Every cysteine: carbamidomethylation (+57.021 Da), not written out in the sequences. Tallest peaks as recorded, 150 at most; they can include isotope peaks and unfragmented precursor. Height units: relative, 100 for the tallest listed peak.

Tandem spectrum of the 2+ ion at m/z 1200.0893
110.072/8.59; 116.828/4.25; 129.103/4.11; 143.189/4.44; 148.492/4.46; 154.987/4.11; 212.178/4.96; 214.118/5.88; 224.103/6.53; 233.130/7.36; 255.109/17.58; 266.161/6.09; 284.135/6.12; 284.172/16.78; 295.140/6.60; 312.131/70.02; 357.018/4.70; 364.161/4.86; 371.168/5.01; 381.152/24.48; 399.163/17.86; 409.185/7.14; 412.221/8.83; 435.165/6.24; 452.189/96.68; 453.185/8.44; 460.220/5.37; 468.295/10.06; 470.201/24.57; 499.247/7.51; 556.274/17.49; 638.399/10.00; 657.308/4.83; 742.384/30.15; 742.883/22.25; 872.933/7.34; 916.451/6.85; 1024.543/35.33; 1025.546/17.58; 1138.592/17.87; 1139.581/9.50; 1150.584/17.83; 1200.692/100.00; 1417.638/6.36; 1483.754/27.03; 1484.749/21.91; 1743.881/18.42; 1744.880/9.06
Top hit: [Carbamyl]-GGPGSAVSPYPTFNPSSDVAALHK (0.40) or something unlisted (0.60)
Observed mass: 2398.164 Da
Peak identities: 110.072 -> immonium H | 129.103 -> y1-H2O | 255.109 -> b3 | 266.161 -> y2-H2O | 284.135 -> a4 | 284.172 -> y2 | 312.131 -> b4 | 371.168 -> a5 | 381.152 -> b5-H2O | 399.163 -> b5 | 412.221 -> PGSAV internal | 452.189 -> b6-H2O | 460.220 -> PTFN internal | 468.295 -> y4 | 470.201 -> b6 | 638.399 -> y6 | 742.384 -> y14^2 | 742.883 -> y14^2 isotope | 1024.543 -> y10 | 1025.546 -> y10 isotope | 1138.592 -> y11 | 1483.754 -> y14 | 1484.749 -> y14 isotope | 1743.881 -> y16 | 1744.880 -> y16 isotope

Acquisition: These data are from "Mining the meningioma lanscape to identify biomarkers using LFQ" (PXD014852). The sample was prepared from Homo sapiens. Experimental condition: material: brain tumor tissue; clinical group: meningioma. Cleaved with trypsin. Fragmentation: HCD; instrument: Q Exactive.